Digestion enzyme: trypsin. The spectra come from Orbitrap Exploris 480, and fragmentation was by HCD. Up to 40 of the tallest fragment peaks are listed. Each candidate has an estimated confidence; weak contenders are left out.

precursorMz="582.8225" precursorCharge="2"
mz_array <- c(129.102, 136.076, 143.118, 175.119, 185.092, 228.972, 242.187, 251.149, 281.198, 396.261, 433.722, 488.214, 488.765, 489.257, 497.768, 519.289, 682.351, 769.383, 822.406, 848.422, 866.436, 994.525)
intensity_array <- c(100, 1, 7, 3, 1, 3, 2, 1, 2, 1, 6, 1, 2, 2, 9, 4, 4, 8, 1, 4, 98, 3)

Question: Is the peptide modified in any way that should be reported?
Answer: No, there is none to report.

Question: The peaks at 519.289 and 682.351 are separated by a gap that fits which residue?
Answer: A residue mass of 163.063, that of tyrosine (Y), matches the observed gap of 163.062.

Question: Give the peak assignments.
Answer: Imm-Y (136.076); a2 (143.118); y1 (175.119); PS internal (185.092); LK internal (242.187); b3-H2O (281.198); b4 (396.261); y8(2+) (433.722); y9-H2O(2+) (488.765); y9-NH3(2+) (489.257); y9(2+) (497.768); y5 (519.289); y6 (682.351); y7 (769.383); y8-H2O (848.422); y8 (866.436); y9 (994.525)

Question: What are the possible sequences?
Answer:
1. GLKPSYGTVSR: confident

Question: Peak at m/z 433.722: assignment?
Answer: It is y8(2+) at m/z 433.722: the last 8 residues (PSYGTVSR), charge 2+.

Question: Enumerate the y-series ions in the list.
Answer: y1, y5, y6, y7, y8 and y9.

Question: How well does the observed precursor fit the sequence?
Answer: +0.5 ppm, based on a calculated m/z of 582.8222.